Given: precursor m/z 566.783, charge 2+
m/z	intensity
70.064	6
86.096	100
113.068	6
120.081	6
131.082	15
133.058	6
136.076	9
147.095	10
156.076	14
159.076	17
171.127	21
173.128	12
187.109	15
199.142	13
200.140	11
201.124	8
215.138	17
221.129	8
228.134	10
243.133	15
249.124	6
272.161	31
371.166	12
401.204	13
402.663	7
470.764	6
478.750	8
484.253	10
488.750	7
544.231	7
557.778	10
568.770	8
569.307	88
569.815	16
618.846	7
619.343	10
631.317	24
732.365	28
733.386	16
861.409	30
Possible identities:
* SAIETFINTH - 99%
Theoretical neutral mass: 1131.5560 Da
Explained intensity: 58%
Bonds covered: 7 of 9
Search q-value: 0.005
Precursor neutral mass: 1131.551 Da
What each peak is:
Imm-L/I 86.096
Imm-F 120.081
a2 131.082
y1 156.076
b2 159.076
int(IN-28) 200.140
int(IE-28) 215.138
int(TF-28) 221.129
int(IN) 228.134
int(IE) 243.133
int(TF) 249.124
b3 272.161
y3 371.166
b4 401.204
y8-18(2+) 478.750
y4 484.253
p-18(2+) 557.778
y5 631.317
y6 732.365
y7 861.409

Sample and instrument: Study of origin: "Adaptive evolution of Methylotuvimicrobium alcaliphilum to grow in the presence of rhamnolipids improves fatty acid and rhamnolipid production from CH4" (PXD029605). This one is from Methylotuvimicrobium alcaliphilum 20Z. Sample details: material: cells; medium: Pi medium with methane. The protease here was trypsin. The mass spectrometer used for acquisition was 6550 iFunnel Q-TOF LC/MS.